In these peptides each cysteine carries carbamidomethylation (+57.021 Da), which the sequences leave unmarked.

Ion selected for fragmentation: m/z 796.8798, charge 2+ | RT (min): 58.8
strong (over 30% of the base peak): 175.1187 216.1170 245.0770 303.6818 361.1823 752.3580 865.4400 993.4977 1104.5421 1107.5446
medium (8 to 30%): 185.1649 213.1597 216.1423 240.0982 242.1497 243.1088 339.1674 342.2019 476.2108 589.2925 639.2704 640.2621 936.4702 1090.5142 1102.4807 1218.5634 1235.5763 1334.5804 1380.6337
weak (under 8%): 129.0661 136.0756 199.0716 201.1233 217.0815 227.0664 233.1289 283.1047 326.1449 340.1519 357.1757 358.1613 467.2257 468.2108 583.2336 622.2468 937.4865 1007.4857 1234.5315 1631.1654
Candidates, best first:
* EDLQNGAIYIN[+0.9840]GER [near certain]
Modified residues: deamidation on N11; Theoretical neutral mass: 1591.7478 Da; Explained intensity: 68%; Backbone bonds with an ion: 11 of 13; Measured neutral mass: 1591.745 Da; Residues whose order the peaks leave open: E1-D2, G12-E13
Annotation:
* 129.0661 = internal GA
* 136.0756 = imm(Y)
* 175.1187 = y1
* 217.0815 = a2
* 227.0664 = b2-H2O
* 242.1497 = internal LQ
* 243.1088 = internal QN
* 245.0770 = b2
* 340.1519 = b3-H2O
* 357.1757 = internal DLQ
* 358.1613 = b3
* 361.1823 = y3
* 468.2108 = b4-H2O
* 476.2108 = y4
* 583.2336 = b5-NH3
* 589.2925 = y5
* 639.2704 = b6-H2O
* 640.2621 = b6-NH3
* 752.3580 = y6
* 865.4400 = y7
* 936.4702 = y8
* 993.4977 = y9
* 1090.5142 = y10-NH3
* 1107.5446 = y10
* 1218.5634 = y11-NH3

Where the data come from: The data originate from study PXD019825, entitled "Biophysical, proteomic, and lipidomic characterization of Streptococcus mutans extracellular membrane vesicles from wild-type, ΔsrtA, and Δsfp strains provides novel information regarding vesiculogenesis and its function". The biological source of the sample is Streptococcus mutans serotype C. Experimental condition: material: cytoplasmic membrane; medium: Terleckyj defined medium; genotype: wild type. The digest was prepared with trypsin. Instrument | Q Exactive HF.